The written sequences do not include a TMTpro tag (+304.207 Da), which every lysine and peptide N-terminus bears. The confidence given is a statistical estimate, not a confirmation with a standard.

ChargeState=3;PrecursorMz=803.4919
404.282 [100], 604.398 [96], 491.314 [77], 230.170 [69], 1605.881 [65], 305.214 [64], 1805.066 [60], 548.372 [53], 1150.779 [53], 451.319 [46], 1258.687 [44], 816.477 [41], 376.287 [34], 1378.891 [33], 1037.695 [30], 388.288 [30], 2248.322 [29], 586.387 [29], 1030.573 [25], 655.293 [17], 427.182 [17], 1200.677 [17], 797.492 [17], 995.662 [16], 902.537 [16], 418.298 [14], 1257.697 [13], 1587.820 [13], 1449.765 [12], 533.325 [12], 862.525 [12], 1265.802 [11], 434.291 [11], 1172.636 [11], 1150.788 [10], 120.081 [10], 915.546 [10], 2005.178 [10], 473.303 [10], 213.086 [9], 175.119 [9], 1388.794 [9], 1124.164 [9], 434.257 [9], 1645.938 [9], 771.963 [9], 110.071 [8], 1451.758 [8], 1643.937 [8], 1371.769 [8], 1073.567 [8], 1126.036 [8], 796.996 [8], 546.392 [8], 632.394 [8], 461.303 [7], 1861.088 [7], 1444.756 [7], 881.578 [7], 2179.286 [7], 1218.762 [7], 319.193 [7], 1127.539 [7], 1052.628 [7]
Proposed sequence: VSLPDVDLDLKGPK [99%]
Molecular formula: C91[13C]21H189N19[15N]6O31; Theoretical neutral mass: 2407.4508 Da; Precursor mass error: +1.3 ppm; Bonds covered: 12 of 13; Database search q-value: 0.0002; Source protein: AHNAK nucleoprotein (Ahnak, E9Q616); Residues the ladder does not order: P4-D5
Annotation: int. PD = 213.086, tag ion = 305.214, a1 = 376.287, b1 = 404.282, int. PDVD = 427.182, y1-NH3 = 434.291, y1 = 451.319, b2-H2O = 473.303, b2 = 491.314, int. LK = 546.392, y2 = 548.372, b3-H2O = 586.387, b3 = 604.398, int. PDVDLD = 655.293, y9++ = 796.996, prec-H2O+++ = 797.492, b5 = 816.477, b11++ = 902.537, b6 = 915.546, b7 = 1030.573, y4 = 1037.695, y5 = 1150.779, b9 = 1258.687, y6 = 1265.802, b10 = 1371.769, y7 = 1378.891, y11 = 1805.066, b12 = 1861.088, y13 = 2005.178

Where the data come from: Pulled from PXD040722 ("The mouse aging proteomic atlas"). Source species: Mus musculus. Conditions of this sample: strain: C57BL/6J; genotype: wild type; mixed in run: ages 6, 15, 24 and 30 months. The proteins were cleaved with trypsin. Run on Orbitrap Fusion Lumos.